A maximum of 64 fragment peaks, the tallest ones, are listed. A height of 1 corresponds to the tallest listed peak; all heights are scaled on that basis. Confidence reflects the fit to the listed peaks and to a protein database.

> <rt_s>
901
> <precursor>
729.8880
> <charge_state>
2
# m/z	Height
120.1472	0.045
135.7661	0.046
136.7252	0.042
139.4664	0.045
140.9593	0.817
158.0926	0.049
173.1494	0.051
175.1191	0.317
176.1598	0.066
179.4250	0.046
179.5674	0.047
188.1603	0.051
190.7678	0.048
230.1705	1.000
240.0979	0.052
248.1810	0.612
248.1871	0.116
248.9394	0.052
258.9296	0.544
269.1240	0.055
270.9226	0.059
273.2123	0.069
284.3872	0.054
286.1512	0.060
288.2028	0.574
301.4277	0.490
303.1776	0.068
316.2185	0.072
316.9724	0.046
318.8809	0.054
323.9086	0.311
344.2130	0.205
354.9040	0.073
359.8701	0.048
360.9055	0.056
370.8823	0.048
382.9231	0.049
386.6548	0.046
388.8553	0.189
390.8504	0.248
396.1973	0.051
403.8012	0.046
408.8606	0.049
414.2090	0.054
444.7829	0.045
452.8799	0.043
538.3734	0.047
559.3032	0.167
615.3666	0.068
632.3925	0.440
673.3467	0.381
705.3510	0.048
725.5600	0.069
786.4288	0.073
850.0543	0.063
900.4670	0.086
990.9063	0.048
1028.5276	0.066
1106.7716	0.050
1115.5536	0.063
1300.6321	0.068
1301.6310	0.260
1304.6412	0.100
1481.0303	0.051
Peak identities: 175.1191 y1+ +R; 303.1776 y2+ +Q; 1115.5536 y9+; 344.2130 b1+ +(tmt)-N; 559.3032 b3+ +SQ; 673.3467 b4+ +N; 786.4288 b5+ +L; 900.4670 b6+ +N; 1028.5276 b7+ +Q; 158.0926 y1-NH3+; 286.1512 y2-NH3+; 414.2090 y3-NH3+; 316.2185 a1+; 230.1705 cleaved tag
Ranking:
1) (tmt)-NSQNLNQQQR, confident
Calculated mass: 1457.7538 Da | Explained intensity: 28% | Protein: Vacuolar protein sorting-associated protein 8 homolog (Vps8, Q0P5W1) | Location: 1128-1137 | Species: Mus musculus | Order not shown by the fragments: S2-Q3

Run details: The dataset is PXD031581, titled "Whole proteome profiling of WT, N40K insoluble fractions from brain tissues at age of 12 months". Sampled organism(s): Mus musculus. Recorded for this sample: run type: fraction series; material: hippocampus; time: 12 months of age; extract: RIPA-insoluble fraction (8 M urea, 2% SDS); tmt mix: wild type and N40K transgenic; fraction: 25. The protease here was trypsin. Setup: Q Exactive HF, HCD.